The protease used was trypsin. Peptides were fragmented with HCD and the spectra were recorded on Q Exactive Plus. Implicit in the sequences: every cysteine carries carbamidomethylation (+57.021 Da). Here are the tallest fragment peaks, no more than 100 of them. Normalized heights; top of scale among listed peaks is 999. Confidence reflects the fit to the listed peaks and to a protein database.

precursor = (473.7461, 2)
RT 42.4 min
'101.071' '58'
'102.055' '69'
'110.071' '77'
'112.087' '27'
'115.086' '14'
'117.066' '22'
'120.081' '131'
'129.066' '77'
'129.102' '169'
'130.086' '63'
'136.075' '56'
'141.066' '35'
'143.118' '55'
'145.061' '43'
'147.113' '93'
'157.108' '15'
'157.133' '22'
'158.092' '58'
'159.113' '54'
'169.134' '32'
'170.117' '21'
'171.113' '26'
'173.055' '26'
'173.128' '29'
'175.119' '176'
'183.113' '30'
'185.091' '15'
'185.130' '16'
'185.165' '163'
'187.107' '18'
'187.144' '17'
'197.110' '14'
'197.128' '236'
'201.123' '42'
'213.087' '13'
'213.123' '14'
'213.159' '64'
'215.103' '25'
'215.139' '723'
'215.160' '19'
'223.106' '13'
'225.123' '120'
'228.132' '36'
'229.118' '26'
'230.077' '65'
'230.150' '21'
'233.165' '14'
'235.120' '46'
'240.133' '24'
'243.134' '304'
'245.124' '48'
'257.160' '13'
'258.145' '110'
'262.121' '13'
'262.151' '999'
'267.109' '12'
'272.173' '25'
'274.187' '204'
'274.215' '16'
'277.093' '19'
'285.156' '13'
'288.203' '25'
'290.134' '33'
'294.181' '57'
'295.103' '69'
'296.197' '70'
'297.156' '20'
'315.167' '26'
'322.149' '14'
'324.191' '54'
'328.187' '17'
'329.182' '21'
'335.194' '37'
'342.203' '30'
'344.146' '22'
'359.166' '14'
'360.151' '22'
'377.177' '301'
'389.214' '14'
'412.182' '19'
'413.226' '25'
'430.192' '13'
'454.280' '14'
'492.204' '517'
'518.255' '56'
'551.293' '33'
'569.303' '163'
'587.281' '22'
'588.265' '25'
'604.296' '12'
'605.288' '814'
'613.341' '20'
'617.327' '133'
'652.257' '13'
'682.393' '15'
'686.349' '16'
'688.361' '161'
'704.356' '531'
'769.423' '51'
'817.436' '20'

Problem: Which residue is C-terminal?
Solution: That is arginine (R).

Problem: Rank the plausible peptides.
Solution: ELVLDN(+0.98)SR
Assignment confidence: confident
Other possibilities: nothing close

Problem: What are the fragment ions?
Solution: y1 (175.119) | y2 (262.151) | y3 (377.177) | y4 (492.204) | y5 (605.288) | y6 (704.356) | y7 (817.436) | b2 (243.134) | b3 (342.203) | y1-H2O (157.108) | y1-NH3 (158.092) | y2-NH3 (245.124) | y3-H2O (359.166) | y3-NH3 (360.151) | y5-H2O (587.281) | y5-NH3 (588.265) | y6-H2O (686.349) | b2-H2O (225.123) | b3-H2O (324.191) | a1 (102.055) | a2 (215.139) | LV-CO internal (185.165) | LD-CO internal (201.123) | LV internal (213.159) | LD internal (229.118) | VLD internal (328.187) | LDN(+0.98) internal (344.146) | immonium R-NH3 (112.087)

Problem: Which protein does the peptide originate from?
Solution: Acidic leucine-rich nuclear phosphoprotein 32 family member A (ANP32A, P39687), residues 21 to 28.

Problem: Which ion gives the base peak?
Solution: Ion: y2. m/z: 262.151. Corresponds to the last 2 residues (SR), charge 1+.

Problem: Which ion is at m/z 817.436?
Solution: m/z 817.436 is due to y7, that is, the last 7 residues (LVLDNSR), charge 1+.

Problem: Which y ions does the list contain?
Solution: y1, y2, y3, y4, y5, y6 and y7.